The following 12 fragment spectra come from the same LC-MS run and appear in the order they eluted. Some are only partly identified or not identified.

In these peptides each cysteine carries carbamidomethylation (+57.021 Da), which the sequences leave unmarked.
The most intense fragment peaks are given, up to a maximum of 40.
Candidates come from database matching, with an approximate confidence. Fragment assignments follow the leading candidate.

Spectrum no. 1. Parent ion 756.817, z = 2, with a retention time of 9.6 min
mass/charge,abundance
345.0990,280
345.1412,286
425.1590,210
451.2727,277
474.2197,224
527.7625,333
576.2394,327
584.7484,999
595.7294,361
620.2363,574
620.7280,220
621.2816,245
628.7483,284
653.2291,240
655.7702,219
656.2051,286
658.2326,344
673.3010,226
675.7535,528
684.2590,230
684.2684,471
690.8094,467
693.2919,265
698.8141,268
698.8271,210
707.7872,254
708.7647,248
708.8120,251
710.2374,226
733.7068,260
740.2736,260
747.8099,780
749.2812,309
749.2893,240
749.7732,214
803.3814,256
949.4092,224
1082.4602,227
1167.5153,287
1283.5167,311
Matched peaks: 584.7484 y10++, 1283.5167 y11, 345.1412 b3, 710.2374 b6, 576.2394 y10-NH3++, 684.2684 y12-NH3++, 747.8099 prec-H2O++
Proposed sequence: QTDPST(ph)PQQESSK
How sure: unlikely
Close rivals: QTDPS(ph)TPQQESSK (unlikely)
These differ only in where the modification sits.

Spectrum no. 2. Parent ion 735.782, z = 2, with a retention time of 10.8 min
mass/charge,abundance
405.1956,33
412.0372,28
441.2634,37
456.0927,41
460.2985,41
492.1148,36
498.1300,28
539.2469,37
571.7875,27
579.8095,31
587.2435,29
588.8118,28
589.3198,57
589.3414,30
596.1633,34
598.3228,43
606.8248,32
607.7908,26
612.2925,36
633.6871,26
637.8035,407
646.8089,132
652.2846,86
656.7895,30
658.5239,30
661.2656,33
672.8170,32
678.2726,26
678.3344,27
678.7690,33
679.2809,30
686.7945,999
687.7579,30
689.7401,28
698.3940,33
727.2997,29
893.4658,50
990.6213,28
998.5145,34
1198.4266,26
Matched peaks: 652.2846 y10++, 539.2469 y9-H3PO4++, 498.1300 b8-NH3++, 686.7945 prec-H3PO4++
Proposed sequence: S(ph)KS(ph)PAS(ph)VDRQR
How sure: possible

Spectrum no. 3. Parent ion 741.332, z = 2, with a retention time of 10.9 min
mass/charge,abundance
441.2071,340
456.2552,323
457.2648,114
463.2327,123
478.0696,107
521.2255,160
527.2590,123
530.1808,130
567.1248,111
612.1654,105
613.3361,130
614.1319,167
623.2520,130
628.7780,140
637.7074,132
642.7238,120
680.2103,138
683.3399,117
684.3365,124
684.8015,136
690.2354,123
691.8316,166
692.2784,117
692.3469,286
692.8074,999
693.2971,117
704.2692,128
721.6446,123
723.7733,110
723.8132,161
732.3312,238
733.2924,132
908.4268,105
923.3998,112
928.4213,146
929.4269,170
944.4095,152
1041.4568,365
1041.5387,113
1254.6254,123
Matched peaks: 456.2552 y4, 623.2520 y5, 944.4095 y8, 1041.4568 y9, 521.2255 y9++, 628.7780 y11++, 692.8074 y12++, 441.2071 b4, 692.2784 y6-H2O, 928.4213 b9-H3PO4, 692.3469 prec-H3PO4++, 732.3312 prec-H2O++, 929.4269 b9-H3PO4 isotope
Proposed sequence: PQSQPPHSS(ph)PSPR
How sure: probable
Close rivals: PQSQPPHS(ph)SPSPR (unlikely); PQSQPPHSSPS(ph)PR (unlikely)
These differ only in where the modification sits.
Modified residues: phosphorylation on S9
Calculated monoisotopic mass: 1480.6460 Da
Matched intensity: 51%

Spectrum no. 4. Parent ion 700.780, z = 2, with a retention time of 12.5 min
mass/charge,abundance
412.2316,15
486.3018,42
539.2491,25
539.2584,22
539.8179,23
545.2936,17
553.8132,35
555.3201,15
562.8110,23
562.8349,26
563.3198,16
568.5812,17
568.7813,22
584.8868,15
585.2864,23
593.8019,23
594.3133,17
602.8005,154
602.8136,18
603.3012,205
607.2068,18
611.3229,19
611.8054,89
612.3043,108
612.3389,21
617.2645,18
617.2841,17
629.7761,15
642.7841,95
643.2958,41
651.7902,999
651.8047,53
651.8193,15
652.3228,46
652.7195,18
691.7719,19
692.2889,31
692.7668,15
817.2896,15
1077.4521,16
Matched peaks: 486.3018 y4, 1077.4521 y8, 617.2841 y9++, 555.3201 y5-H3PO4, 817.2896 b6-H3PO4, 651.7902 prec-H3PO4++, 691.7719 prec-H2O++
Proposed sequence: S(ph)RS(ph)RTS(ph)PITR
How sure: unlikely
Close rivals: S(ph)RSRT(ph)S(ph)PITR (unlikely)
These differ only in where the modification sits.

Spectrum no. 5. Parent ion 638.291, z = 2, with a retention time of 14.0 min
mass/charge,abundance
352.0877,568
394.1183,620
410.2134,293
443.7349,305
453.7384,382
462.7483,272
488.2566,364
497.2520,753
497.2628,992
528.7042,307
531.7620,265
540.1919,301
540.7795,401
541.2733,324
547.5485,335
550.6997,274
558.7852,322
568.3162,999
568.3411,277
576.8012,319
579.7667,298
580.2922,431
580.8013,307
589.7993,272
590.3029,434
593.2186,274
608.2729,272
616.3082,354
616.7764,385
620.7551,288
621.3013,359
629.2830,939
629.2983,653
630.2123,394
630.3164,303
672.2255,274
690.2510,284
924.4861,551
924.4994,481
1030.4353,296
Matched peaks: 568.3162 y5, 924.4861 y9, 462.7483 y9++, 352.0877 b3, 1030.4353 b10, 453.7384 y9-H2O++, 497.2628 y10-H3PO4++, 540.7795 y11-H3PO4++, 690.2510 b7-H2O, 629.2830 prec-H2O++
Proposed sequence: PSS(ph)PGTTPPQAR
How sure: likely

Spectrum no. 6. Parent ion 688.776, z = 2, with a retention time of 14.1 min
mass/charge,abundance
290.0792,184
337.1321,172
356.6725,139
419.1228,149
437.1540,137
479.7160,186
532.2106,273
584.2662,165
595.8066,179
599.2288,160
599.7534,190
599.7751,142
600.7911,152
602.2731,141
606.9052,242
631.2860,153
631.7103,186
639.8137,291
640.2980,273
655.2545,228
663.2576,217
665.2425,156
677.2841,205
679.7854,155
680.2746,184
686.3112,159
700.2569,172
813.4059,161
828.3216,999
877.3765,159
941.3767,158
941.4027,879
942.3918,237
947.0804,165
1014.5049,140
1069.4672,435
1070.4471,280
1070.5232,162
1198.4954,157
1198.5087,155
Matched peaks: 677.2841 y5, 700.2569 b6, 828.3216 b7, 941.4027 b8, 1069.4672 b9, 1198.4954 b10, 599.7534 b10++, 290.0792 y2-H2O, 419.1228 y3-NH3, 532.2106 y4-NH3, 602.2731 b6-H3PO4
Proposed sequence: KSSS(ph)ETQIQEC
How sure: possible
Close rivals: KSS(ph)SETQIQEC (unlikely); KS(ph)SSETQIQEC (unlikely)
These differ only in where the modification sits.

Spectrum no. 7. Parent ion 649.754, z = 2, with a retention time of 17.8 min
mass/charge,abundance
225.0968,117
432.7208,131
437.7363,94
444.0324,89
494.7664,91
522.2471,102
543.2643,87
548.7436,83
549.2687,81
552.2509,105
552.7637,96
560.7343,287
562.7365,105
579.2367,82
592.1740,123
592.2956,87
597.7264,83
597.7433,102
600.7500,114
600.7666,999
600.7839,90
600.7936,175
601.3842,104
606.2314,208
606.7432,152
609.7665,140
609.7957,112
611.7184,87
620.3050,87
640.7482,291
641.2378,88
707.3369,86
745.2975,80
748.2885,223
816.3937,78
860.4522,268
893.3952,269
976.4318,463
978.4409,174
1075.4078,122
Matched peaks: 707.3369 y5, 893.3952 y7, 606.2314 y9++, 225.0968 b2, 592.1740 b5, 748.2885 b6, 560.7343 b9++, 976.4318 y8-H3PO4, 597.7264 y9-NH3++, 600.7666 prec-H3PO4++, 640.7482 prec-H2O++, 641.2378 prec-NH3++
Proposed sequence: SHT(ph)GERPFQC
How sure: confident
Modified residues: phosphorylation on T3
Calculated monoisotopic mass: 1297.4911 Da
Matched intensity: 51%

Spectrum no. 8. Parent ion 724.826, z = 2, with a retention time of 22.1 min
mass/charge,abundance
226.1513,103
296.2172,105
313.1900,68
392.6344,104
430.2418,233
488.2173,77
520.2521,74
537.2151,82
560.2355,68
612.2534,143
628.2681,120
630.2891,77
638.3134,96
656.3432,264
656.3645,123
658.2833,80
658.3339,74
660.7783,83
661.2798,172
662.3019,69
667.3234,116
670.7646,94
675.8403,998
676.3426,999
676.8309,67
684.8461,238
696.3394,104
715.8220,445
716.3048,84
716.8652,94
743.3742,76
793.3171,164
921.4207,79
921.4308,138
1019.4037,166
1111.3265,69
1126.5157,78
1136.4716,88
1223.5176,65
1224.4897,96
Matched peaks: 430.2418 y3, 656.3432 y5, 743.3742 y6, 1136.4716 y9, 1223.5176 y10, 612.2534 y10++, 660.7783 y11++, 226.1513 b2, 313.1900 b3, 793.3171 b7, 1019.4037 b9, 921.4308 b9-H3PO4, 675.8403 prec-H3PO4++, 715.8220 prec-H2O++, 716.3048 prec-NH3++, 676.3426 prec-H3PO4++ isotope
Proposed sequence: KPSPS(ph)ESPEPWK
How sure: probable
Close rivals: KPSPSES(ph)PEPWK (unlikely)
These differ only in where the modification sits.
Modified residues: phosphorylation on S5
Calculated monoisotopic mass: 1447.6385 Da
Matched intensity: 64%

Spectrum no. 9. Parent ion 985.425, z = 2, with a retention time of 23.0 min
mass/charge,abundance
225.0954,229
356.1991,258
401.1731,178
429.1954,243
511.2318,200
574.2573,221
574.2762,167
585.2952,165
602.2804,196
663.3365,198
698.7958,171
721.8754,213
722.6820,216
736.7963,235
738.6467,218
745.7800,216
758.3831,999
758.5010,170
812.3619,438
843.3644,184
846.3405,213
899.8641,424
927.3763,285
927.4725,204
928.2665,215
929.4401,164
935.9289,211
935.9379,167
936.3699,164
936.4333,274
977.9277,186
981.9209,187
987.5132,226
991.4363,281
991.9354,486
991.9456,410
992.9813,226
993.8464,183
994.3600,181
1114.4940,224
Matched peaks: none made
Proposed sequence: unidentified

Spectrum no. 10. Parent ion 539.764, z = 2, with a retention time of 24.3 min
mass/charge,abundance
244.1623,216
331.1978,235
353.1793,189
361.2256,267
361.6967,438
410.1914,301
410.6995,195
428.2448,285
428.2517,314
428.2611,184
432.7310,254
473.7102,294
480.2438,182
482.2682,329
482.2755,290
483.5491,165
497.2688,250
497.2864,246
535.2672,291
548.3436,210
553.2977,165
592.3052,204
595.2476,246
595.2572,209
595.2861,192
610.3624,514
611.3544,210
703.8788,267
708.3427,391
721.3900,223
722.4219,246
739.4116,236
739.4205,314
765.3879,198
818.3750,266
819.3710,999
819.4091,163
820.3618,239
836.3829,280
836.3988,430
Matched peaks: 244.1623 y2, 331.1978 y3, 428.2517 y4, 595.2476 y5, 708.3427 y6, 836.3988 y7, 497.2688 y5-H3PO4, 610.3624 y6-H3PO4, 818.3750 y7-H2O, 819.3710 y7-NH3, 410.1914 y7-NH3++, 353.1793 b3-H2O, 553.2977 b5-H3PO4
Proposed sequence: EIQIS(ph)PSPK
How sure: confident
Modified residues: phosphorylation on S5
Calculated monoisotopic mass: 1077.5107 Da
Matched intensity: 41%

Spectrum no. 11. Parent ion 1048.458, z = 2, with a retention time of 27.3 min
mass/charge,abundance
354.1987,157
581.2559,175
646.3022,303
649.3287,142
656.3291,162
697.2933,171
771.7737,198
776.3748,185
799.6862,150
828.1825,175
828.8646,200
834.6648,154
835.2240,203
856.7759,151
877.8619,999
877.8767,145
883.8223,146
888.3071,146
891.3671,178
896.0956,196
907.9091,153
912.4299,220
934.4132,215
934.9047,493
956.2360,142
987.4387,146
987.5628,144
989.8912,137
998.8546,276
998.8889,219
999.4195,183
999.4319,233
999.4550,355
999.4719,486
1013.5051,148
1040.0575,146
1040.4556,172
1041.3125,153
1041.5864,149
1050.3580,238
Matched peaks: 646.3022 y6, 877.8619 y16++, 934.4132 y17++, 912.4299 b8, 987.4387 y10-H3PO4, 828.8646 y16-H3PO4++, 999.4719 prec-H3PO4++
Proposed sequence: VELPSEEQVS(ph)GSQGPSEEK
How sure: likely
Close rivals: VELPSEEQVSGS(ph)QGPSEEK (unlikely)
These differ only in where the modification sits.

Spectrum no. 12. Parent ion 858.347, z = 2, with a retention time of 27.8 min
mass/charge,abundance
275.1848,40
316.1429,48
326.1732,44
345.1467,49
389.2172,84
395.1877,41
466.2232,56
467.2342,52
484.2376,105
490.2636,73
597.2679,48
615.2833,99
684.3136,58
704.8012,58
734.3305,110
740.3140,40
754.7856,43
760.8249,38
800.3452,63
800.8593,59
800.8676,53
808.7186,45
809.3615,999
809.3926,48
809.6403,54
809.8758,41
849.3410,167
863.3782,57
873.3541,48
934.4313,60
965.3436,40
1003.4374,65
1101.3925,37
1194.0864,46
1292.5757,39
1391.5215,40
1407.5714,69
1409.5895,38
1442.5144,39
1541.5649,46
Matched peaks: 389.2172 y3, 490.2636 y4, 734.3305 y6, 863.3782 y7, 1101.3925 y9, 326.1732 b3, 484.2376 b5, 615.2833 b6, 1442.5144 b13, 1541.5649 b14, 1003.4374 y9-H3PO4, 1407.5714 y13-H3PO4, 760.8249 y14-H3PO4++, 395.1877 b4-H2O, 466.2232 b5-H2O, 597.2679 b6-H2O, 684.3136 b7-H3PO4, 809.3615 prec-H3PO4++, 849.3410 prec-H2O++
Proposed sequence: PLDSAMS(ph)AEEDTDVR
How sure: confident
Modified residues: phosphorylation on S7
Calculated monoisotopic mass: 1714.6757 Da
Matched intensity: 69%

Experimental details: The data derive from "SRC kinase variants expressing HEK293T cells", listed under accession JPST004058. Taxonomy: Homo sapiens. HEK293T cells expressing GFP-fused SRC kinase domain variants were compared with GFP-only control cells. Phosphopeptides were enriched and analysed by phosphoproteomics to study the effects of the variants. Experimental condition: strain: HEK293T; material: cell lysate; extract: TiO2 phosphopeptide enrichment; genotype: GFP only (control). Digested with trypsin.